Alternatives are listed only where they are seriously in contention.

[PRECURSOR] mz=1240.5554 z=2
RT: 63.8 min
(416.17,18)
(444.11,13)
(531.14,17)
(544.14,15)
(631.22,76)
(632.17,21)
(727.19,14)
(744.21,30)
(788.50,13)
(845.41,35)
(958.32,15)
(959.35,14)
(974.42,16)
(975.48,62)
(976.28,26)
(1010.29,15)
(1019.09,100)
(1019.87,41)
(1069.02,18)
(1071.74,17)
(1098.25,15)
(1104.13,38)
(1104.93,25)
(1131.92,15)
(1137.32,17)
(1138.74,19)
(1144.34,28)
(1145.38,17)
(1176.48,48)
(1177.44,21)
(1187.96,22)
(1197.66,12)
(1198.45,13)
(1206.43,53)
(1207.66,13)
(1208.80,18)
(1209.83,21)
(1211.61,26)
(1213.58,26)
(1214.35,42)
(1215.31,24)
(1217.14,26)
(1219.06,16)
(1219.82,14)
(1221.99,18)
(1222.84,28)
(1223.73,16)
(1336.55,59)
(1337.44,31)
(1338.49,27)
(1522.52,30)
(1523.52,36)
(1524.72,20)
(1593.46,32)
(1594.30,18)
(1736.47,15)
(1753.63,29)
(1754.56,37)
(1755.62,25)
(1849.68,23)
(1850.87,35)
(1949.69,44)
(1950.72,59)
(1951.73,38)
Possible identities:
#1 C(cam)LAVSPVC(cam)AWC(cam)SDETLSQGSPR - very strong
Mods: carbamidomethylation on C1, carbamidomethylation on C8 and carbamidomethylation on C11; Elemental formula: C102H162N30O36S3; Monoisotopic mass: 2479.0930 Da; Intensity explained: 55%; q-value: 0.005; Termini: one end was not made by the enzyme
Ions assigned: y4 or a4 = 416.17, b4 = 444.11, b5 = 531.14, y5 = 544.14, y6 = 631.22, y6 iso1 = 632.17, b7 = 727.19, y7 = 744.21, y8 = 845.41, b9 = 958.32, y9 = 974.42, y17(2+) = 975.48, y18(2+) = 1019.09, y20(2+) = 1104.13, b10 = 1144.34, b10 iso1 = 1145.38, y11 = 1176.48, y11 iso1 = 1177.44, y12 = 1336.55, y12 iso1 = 1337.44, y13 = 1522.52, y14 = 1593.46, y14 iso1 = 1594.30, b15 = 1736.47, y15 = 1753.63, y15 iso1 = 1754.56, b16 = 1849.68, y17 = 1949.69, y17 iso1 = 1950.72

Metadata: Proteins were digested with trypsin. Fragmentation used: CID. Fragment m/z values are accurate only to about 0.5.